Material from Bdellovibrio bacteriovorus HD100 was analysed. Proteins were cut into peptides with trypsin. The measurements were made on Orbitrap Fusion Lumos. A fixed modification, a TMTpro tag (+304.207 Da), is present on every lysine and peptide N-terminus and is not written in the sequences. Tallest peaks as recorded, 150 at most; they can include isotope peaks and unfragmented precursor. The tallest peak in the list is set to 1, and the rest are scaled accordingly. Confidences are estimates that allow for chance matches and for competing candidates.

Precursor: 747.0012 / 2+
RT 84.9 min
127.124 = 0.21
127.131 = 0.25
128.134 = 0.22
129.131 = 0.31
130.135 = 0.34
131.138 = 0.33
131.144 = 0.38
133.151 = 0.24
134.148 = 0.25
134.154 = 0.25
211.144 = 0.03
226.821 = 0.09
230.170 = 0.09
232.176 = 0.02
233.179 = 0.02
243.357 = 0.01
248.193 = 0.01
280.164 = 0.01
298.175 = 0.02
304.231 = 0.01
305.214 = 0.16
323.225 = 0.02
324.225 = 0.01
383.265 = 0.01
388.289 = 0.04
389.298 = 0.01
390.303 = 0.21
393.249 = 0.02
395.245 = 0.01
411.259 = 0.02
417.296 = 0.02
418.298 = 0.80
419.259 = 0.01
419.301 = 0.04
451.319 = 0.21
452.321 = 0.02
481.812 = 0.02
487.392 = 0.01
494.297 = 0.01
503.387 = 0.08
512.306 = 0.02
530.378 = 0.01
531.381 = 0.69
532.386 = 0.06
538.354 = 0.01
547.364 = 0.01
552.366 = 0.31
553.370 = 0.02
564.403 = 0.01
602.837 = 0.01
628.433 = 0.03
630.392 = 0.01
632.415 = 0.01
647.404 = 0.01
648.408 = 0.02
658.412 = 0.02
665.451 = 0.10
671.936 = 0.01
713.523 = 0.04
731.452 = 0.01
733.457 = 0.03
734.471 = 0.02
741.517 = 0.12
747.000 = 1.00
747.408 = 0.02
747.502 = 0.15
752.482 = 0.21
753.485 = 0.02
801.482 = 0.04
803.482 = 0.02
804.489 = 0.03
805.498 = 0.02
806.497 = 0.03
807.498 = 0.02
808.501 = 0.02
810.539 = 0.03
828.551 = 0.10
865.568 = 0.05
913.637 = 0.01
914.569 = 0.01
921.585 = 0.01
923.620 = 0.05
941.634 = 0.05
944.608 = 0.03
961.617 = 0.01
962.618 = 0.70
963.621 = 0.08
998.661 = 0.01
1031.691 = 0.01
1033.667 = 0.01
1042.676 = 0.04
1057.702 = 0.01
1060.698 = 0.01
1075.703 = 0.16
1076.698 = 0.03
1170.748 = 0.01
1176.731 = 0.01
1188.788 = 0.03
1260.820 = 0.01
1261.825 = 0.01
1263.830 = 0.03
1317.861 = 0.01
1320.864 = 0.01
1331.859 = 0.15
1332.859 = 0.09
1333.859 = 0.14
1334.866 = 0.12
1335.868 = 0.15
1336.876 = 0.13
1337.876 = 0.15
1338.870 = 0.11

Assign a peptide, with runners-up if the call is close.
1. LLPLSITK	very high

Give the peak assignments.
127.124 -> reporter ion, 127.131 -> reporter ion, 128.134 -> reporter ion, 129.131 -> reporter ion, 130.135 -> reporter ion, 131.138 -> reporter ion, 131.144 -> reporter ion, 133.151 -> reporter ion, 134.148 -> reporter ion, 134.154 -> reporter ion, 211.144 -> internal LP, 280.164 -> internal PLS-H2O, 298.175 -> internal PLS, 305.214 -> whole tag, 324.225 -> internal LPL, 390.303 -> a1, 411.259 -> internal LPLS, 418.298 -> b1, 419.301 -> b1 13C, 451.319 -> y1, 452.321 -> y1 13C, 481.812 -> y6 2+, 503.387 -> a2, 512.306 -> internal PLSIT, 531.381 -> b2, 532.386 -> b2 13C, 538.354 -> y7 2+, 552.366 -> y2, 553.370 -> y2 13C, 628.433 -> b3, 665.451 -> y3, 713.523 -> a4, 734.471 -> y4-H2O, 741.517 -> b4, 747.000 -> precursor 2+, 747.502 -> precursor 2+ 13C, 752.482 -> y4, 753.485 -> y4 13C, 810.539 -> b5-H2O, 828.551 -> b5, 865.568 -> y5, 913.637 -> a6, 923.620 -> b6-H2O, 941.634 -> b6, 944.608 -> y6-H2O, 962.618 -> y6, 963.621 -> y6 13C, 1042.676 -> b7, 1057.702 -> y7-H2O, 1075.703 -> y7, 1076.698 -> y7 13C

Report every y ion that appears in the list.
y1, y2, y3, y4, y5, y6 and y7.

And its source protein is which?
Diaminopimelate epimerase (dapF, Q6MRN0), residues 4 to 11.

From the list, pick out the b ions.
b1, b2, b3, b4, b5, b6 and b7.